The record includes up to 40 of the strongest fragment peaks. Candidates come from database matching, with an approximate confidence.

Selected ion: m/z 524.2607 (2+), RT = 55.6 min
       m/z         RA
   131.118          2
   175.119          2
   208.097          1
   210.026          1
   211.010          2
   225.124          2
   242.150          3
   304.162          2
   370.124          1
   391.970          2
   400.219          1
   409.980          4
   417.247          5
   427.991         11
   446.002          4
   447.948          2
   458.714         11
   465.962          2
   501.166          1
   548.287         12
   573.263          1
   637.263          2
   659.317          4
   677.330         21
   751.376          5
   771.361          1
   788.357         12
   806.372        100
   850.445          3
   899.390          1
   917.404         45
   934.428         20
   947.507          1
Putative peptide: LQEEMLQ[Deamidated]R
Estimated confidence: 99%
Chemical formula: C43H74N12O16S; Theoretical neutral mass: 1046.5066 Da; Mass error: +0.2 ppm; Cleavages seen: 7 of 7; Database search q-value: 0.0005; Source protein: Vimentin (VIM, P08670); Protein positions: 189-196; Taxon: Homo sapiens
Ions assigned:
175.119  y1
225.124  b2-NH3
242.150  b2
304.162  y2
400.219  y3-NH3
417.247  y3
458.714  y7-H2O²⁺
548.287  y4
659.317  y5-H2O
677.330  y5
788.357  y6-H2O
806.372  y6
917.404  y7-NH3
934.428  y7

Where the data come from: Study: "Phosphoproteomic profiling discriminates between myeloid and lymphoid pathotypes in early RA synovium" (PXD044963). Sample source (organism): Homo sapiens. The sample: material: synovial tissue biopsy; clinical group: rheumatoid arthritis, lymphoid pathotype; treatment: none (treatment-naive); extract: total proteome. Protease used: trypsin. Instrument used: Q Exactive.